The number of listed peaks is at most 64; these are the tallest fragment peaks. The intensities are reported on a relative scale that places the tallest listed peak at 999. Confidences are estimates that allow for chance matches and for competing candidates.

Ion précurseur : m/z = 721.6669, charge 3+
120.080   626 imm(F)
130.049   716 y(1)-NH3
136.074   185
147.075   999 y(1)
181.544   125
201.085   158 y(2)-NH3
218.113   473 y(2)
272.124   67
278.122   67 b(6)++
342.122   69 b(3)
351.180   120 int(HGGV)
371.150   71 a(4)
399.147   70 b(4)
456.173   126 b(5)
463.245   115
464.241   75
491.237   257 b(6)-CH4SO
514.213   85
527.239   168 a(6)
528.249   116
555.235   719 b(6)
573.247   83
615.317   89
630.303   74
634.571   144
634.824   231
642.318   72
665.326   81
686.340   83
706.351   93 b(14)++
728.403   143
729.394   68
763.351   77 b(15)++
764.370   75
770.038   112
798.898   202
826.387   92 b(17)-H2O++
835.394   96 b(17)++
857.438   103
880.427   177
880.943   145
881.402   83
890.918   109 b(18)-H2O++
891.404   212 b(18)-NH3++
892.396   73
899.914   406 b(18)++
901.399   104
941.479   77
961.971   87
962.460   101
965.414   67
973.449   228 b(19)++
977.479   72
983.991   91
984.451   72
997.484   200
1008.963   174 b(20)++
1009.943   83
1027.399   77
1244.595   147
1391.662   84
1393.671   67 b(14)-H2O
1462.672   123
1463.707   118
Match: GM[Oxidation]HGGVPGGKQFIENGSEFAQ - 98%
Chemical formula: C93H139N27O31S | Theoretical neutral mass: 2161.9851 Da | Error: -2.9 ppm | Share of listed intensity explained: 59% | Bond coverage: 10 of 20 | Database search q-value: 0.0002 | Protein match: Extracellular glycoprotein lacritin (LACRT, Q9GZZ8) | Residues: 105-125 | Measured neutral mass: 2161.979 Da

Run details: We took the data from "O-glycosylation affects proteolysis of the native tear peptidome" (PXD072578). The sample was taken from Homo sapiens. The sample: material: tear fluid; extract: endogenous peptides (10 kDa filtrate). Peptides analyzed as is, no protease digest. Peptides were fragmented with HCD and the spectra were recorded on Orbitrap Eclipse.